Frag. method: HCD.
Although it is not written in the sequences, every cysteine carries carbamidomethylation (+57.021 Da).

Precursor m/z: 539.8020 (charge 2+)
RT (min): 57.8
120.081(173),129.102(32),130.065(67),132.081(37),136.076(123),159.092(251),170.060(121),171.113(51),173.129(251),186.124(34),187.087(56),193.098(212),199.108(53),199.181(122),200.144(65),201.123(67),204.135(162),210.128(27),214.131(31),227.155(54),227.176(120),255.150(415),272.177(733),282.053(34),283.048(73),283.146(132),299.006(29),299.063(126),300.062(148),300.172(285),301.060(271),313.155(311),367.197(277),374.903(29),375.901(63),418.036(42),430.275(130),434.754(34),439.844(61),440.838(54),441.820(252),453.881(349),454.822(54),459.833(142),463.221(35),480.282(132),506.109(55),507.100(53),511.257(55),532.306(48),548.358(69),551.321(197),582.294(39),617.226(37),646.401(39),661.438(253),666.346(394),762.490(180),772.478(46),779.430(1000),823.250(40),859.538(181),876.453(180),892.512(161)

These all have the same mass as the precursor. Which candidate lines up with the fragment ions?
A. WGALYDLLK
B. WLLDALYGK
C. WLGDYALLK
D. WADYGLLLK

(B)
Ion types: b and y; matched: 1 for A, 8 for B, 3 for C and 1 for D.

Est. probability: 0.99
Peak assignments: [(779.430, "y7"), (272.177, "a2"), (666.346, "y6"), (300.172, "b2"), (367.197, "y3"), (159.092, "imm(W)"), (551.321, "y5"), (204.135, "y2"), (892.512, "y8"), (480.282, "y4"), (136.076, "imm(Y)"), (463.221, "internal DALY"), (186.124, "y2-H2O"), (129.102, "y1-H2O")]